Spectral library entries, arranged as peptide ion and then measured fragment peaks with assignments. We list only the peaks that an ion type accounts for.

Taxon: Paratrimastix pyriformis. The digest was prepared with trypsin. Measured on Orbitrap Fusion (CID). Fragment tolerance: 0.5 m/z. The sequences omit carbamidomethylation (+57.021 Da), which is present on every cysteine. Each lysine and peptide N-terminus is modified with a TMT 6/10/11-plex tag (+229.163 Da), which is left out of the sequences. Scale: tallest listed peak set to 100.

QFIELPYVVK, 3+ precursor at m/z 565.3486
287.74 = 5 y3++
376.36 = 46 y1
377.36 = 10 y1 iso1
417.95 = 99 y5++
430.94 = 17 b5++
474.34 = 7 y6++
475.37 = 70 y2
476.42 = 14 y2 iso1
479.45 = 29 b6++
505.18 = 3 b2
574.35 = 16 y3
575.35 = 6 y3 iso1
610.61 = 100 b8++
660.15 = 58 b9++
737.47 = 7 y4
738.57 = 2 y4 iso1
747.39 = 14 b4
748.32 = 6 b4 iso1
834.50 = 10 y5
835.51 = 6 y5 iso1
860.54 = 57 b5
861.58 = 20 b5 iso1
1120.62 = 6 b7
1121.66 = 3 b7 iso1
Match probability: 0.99

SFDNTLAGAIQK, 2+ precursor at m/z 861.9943
317.30 = 7 b1
376.25 = 20 y1
504.37 = 28 y2
579.33 = 100 b3
617.41 = 22 y3
688.34 = 12 y4
693.31 = 11 b4
745.36 = 47 y5
766.54 = 10 a5
794.51 = 29 b5
799.48 = 20 y6-NH3
816.48 = 52 y6
853.24 = 72 p-H2O++
907.51 = 30 b6
929.61 = 23 y7
960.63 = 7 b7-H2O
978.65 = 37 b7
1030.71 = 14 y8
1035.57 = 13 b8
1106.61 = 27 b9
1144.87 = 88 y9
1219.83 = 26 b10
1259.84 = 10 y10
1347.78 = 19 b11
Match probability: 0.99

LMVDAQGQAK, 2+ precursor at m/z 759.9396
315.39 = 8 a1
343.39 = 19 b1
376.37 = 14 y1
446.37 = 4 a2
447.40 = 13 y2
474.38 = 28 b2
545.38 = 4 a3
573.48 = 19 b3
575.36 = 5 y3
632.49 = 27 y4
688.44 = 100 b4
743.49 = 9 y5-NH3
751.26 = 25 p-H2O++
831.57 = 84 y6
859.49 = 2 a6
887.63 = 20 b6
928.56 = 1 y7-H2O
929.68 = 2 y7-NH3
944.69 = 6 b7
946.69 = 34 y7
1045.85 = 23 y8
1072.81 = 13 b8
1143.65 = 11 b9
1144.83 = 2 b9 iso1
1176.68 = 26 y9
Match probability: 0.99